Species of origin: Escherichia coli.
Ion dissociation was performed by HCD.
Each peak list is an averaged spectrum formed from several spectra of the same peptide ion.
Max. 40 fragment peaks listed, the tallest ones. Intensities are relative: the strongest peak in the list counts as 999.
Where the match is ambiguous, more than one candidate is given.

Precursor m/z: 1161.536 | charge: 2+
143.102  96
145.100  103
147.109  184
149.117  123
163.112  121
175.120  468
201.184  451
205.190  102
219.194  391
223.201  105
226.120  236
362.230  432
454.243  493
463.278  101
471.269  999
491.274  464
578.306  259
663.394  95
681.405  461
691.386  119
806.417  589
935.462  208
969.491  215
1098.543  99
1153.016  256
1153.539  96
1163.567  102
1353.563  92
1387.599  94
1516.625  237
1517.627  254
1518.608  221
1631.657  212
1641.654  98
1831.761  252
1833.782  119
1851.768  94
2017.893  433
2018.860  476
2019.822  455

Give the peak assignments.
175.12 [y1], 226.12 [int(PQ)], 362.23 [b1], 454.24 [y4-NH3], 463.28 [a2], 471.27 [y4], 491.27 [b2], 578.31 [b3], 663.39 [a4], 681.41 [y6], 691.39 [b4], 806.42 [b5], 935.46 [b6], 969.49 [y9], 1098.54 [y10], 1153.02 [prec-NH3++], 1353.56 [b9], 1387.60 [y12], 1516.63 [y13], 1517.63 [y13 isotope], 1518.61 [y13 2nd isotope], 1631.66 [y14], 1641.65 [b12], 1831.76 [y16], 1833.78 [b14-H2O], 1851.77 [b14]

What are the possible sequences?
[iTRAQ8plex]-GESLDEC[Carbamidomethyl]EEC[Carbamidomethyl]GAPIPQAR (prob. 99%)